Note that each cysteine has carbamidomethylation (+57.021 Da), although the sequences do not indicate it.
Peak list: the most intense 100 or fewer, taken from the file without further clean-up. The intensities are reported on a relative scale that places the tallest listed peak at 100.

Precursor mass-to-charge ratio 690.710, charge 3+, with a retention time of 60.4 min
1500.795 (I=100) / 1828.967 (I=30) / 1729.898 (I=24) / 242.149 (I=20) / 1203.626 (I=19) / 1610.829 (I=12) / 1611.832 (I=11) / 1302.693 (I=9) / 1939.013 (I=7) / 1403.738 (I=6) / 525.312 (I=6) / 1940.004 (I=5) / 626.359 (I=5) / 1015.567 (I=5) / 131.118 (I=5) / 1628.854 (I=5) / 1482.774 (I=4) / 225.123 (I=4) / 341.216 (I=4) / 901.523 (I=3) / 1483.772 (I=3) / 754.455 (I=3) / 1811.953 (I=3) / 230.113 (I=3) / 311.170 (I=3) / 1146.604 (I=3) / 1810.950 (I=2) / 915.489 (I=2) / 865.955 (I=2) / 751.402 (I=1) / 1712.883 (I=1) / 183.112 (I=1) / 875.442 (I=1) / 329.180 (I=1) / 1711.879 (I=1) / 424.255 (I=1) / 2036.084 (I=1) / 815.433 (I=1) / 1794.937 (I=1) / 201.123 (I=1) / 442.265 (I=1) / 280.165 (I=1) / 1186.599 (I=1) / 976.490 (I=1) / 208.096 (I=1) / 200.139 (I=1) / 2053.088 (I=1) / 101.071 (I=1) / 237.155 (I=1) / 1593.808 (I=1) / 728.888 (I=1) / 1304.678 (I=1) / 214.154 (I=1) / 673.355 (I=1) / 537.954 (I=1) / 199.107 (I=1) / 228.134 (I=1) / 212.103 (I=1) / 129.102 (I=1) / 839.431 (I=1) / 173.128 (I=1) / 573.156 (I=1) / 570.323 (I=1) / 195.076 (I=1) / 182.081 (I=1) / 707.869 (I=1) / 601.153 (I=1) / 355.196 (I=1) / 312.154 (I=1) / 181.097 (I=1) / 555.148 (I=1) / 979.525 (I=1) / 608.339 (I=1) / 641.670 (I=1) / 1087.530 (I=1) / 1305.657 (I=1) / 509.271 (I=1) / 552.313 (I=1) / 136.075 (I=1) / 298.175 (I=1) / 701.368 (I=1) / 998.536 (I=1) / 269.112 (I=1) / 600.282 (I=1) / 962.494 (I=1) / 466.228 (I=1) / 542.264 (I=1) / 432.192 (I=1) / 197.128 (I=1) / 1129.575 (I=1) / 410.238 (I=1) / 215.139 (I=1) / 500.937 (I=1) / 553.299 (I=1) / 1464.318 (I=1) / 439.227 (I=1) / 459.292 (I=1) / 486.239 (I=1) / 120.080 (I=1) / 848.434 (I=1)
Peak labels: 215.139 [y2] | 525.312 [y5] | 626.359 [y6] | 754.455 [y7] | 901.523 [y8] | 1015.567 [y9] | 1146.604 [y10] | 1203.626 [y11] | 1302.693 [y12] | 1403.738 [y13] | 1500.795 [y14] | 1628.854 [y15] | 1729.898 [y16] | 1828.967 [y17] | 242.149 [b2] | 341.216 [b3] | 442.265 [b4] | 570.323 [b5] | 197.128 [y2-H2O] | 998.536 [y9-NH3] | 1129.575 [y10-NH3] | 1186.599 [y11-NH3] | 1482.774 [y14-H2O] | 1610.829 [y15-H2O] | 1711.879 [y16-H2O] | 1712.883 [y16-NH3] | 1810.950 [y17-H2O] | 1939.013 [y18-H2O] | 225.123 [b2-NH3] | 424.255 [b4-H2O] | 552.313 [b5-H2O] | 553.299 [b5-NH3] | 751.402 [b7-NH3] | 214.154 [a2] | 173.128 [int VT-CO] | 181.097 [int PT-H2O] | 183.112 [int VT-H2O] | 199.107 [int PT] | 200.139 [int QV-CO] | 201.123 [int VT] | 212.103 [int TQ-H2O] | 228.134 [int QV] | 230.113 [int TQ] | 280.165 [int PTV-H2O] | 298.175 [int PTV] | 311.170 [int QVT-H2O] | 329.180 [int QVT] | 355.196 [int PTVG] | 486.239 [int PTVGM] | 600.282 [int PTVGMN] | 101.071 [Q immonium] | 120.080 [F immonium] | 1483.772 [y14-H2O 13C] | 1611.832 [y15-H2O 13C] | 1811.953 [y17-H2O 13C] | 1940.004 [y18-H2O 13C]
Best hit: LQVTQPTVGMNFKTPRGPV [near certain]
Modified residues: none; Elemental formula: C92H152N26O26S; Calculated mass: 2069.1092 Da; Matched intensity: 91%; Source protein: Small ribosomal subunit protein eS17 (RPS17, P08708); Stretches of unproven order: L1-Q2, P15-G17, P18-V19

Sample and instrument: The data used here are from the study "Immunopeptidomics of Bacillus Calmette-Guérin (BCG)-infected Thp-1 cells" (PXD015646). The study looks for mycobacterial peptides presented by HLA molecules on THP-1 macrophages infected with BCG, to find new tuberculosis vaccine antigens. HLA class I (W6/32) peptides were eluted from infected cells under several conditions (live or heat-killed BCG, with or without IFN-gamma plus anti-IL10, harvested at 1 or 7 days). Each sample was split into two HPLC fraction pools. Conditions of this sample: organism: Homo sapiens infected with Mycobacterium bovis BCG; strain: THP-1; material: macrophage-like cells (PMA-differentiated); treatment: infection with BCG-GFP; extract: HLA class I-bound peptides (W6/32 immunoprecipitation); fraction: pooled odd HPLC fractions. Digestion: none; peptides measured without protease treatment. Instrument | Orbitrap Fusion Lumos.